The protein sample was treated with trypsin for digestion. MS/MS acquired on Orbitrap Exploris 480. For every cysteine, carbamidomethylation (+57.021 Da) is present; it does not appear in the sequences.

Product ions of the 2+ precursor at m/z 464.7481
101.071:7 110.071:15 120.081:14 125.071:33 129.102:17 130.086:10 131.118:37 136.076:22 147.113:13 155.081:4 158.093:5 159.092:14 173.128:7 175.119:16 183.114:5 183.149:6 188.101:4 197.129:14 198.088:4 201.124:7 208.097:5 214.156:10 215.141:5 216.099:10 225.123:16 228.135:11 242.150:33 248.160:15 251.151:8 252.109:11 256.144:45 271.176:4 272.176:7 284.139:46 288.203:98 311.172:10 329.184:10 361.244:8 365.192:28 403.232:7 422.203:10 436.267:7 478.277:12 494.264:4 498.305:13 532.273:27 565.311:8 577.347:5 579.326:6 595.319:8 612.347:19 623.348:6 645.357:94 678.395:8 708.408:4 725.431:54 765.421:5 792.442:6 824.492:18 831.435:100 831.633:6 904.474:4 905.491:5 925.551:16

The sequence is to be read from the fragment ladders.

The 2+ precursor at m/z 464.7481 corresponds to a neutral mass of 927.482 Da.

y ladder as read from the C-terminus, with water plus a proton (19.018) as the base:
y1 175.119: +156.101 = R
y2 288.203: +113.084 = L/I
y3 403.232: +115.029 = D
y4 532.273: +129.041 = E
y5 645.357: +113.084 = L/I
y6 831.435: +186.078 = W
Delta (MH+ - last y): 97.05 = P

Matched peptide: PWIEDLR. Calculated mass: 927.481 Da. These steps cannot tell L from I.

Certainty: 99%
Matched peaks:
158.093	y1-NH3
159.092	immonium W
175.119	y1
256.144	a2
271.176	y2-NH3
284.139	b2
288.203	y2
403.232	y3
532.273	y4
645.357	y5
831.435	y6